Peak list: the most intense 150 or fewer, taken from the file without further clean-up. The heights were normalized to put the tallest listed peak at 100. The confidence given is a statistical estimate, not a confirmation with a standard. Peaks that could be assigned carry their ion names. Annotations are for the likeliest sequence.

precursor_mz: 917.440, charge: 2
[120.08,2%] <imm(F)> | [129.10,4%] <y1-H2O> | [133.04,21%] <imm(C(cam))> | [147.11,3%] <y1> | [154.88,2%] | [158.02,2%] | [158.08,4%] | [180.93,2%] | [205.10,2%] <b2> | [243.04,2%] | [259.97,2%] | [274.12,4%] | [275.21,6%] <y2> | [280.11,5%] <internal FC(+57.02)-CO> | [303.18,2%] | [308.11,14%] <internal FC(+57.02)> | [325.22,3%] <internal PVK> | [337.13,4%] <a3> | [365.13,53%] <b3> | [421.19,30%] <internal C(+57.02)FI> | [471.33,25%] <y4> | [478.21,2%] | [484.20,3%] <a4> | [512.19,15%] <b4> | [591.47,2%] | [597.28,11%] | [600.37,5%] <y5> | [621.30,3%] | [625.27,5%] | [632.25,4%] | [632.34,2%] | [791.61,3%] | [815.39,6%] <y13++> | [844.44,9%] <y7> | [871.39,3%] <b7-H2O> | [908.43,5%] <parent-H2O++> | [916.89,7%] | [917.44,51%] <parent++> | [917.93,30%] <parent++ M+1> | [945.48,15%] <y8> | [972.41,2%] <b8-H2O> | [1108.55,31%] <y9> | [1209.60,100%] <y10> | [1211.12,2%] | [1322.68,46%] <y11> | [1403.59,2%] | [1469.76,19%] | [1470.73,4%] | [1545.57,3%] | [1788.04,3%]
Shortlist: {"GFC(+57.02)FITYTDEEPVKK": 0.99}
Calculated mass: 1832.8655 Da
Explained intensity: 84%
Backbone bonds with an ion: 11 of 14
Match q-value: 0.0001
From protein: Heterogeneous nuclear ribonucleoprotein D-like (HNRNPDL, O14979)
Position in protein: 275-289
Organism: Homo sapiens
Residues the ladder does not order: G1-F2, D9-E10, P12-V13

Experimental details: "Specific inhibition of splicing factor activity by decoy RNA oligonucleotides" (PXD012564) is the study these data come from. The biological material was derived from Homo sapiens. Sample conditions: strain: HEK293; material: nuclear extract; extract: biotinylated RNA oligonucleotide pull-down. Digestion protease: trypsin. What were the spectra measured on? Q Exactive. Where isotope peaks gave a fragment's charge, it was converted to its singly charged m/z.